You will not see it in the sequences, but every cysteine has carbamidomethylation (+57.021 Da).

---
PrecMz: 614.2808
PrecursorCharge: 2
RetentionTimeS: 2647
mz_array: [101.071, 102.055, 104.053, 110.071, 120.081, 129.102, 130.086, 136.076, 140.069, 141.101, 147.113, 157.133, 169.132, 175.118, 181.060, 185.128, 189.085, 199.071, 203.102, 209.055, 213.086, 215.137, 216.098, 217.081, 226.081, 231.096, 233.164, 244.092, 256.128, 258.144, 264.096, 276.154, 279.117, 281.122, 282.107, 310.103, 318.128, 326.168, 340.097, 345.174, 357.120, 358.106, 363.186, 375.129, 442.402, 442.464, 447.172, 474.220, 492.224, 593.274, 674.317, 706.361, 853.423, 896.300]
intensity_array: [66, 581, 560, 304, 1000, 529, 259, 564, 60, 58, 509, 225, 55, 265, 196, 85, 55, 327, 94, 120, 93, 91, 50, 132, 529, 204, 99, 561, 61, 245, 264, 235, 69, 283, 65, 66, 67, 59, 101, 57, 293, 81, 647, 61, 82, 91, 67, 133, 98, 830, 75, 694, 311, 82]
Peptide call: ENMFITESEK
How sure: high
Elemental formula: C52H82N12O20S | Monoisotopic mass: 1226.5489 Da | Backbone bonds with an ion: 8 of 9 | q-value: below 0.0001 | Residues the ladder does not order: E1-N2
Labelled peaks:
102.055 a1
104.053 imm. M
120.081 imm. F
129.102 y1-18
130.086 y1-17
147.113 y1
189.085 int ES-28
199.071 int ES-18
203.102 int TE-28
213.086 int TE-18
215.137 int IT
216.098 a2
217.081 int ES
226.081 b2-18
231.096 int TE
244.092 b2
258.144 y2-18
276.154 y2
279.117 int MF
318.128 int TES
345.174 y3-18
357.120 b3-18
358.106 b3-17
363.186 y3
375.129 b3
447.172 int TESE
474.220 y4-18
492.224 y4
593.274 y5
706.361 y6
853.423 y7

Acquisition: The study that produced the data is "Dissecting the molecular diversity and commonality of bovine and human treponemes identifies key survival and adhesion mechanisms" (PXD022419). Experimental condition: material: cell pellet. Proteolysis was carried out with trypsin. MS used: Q Exactive.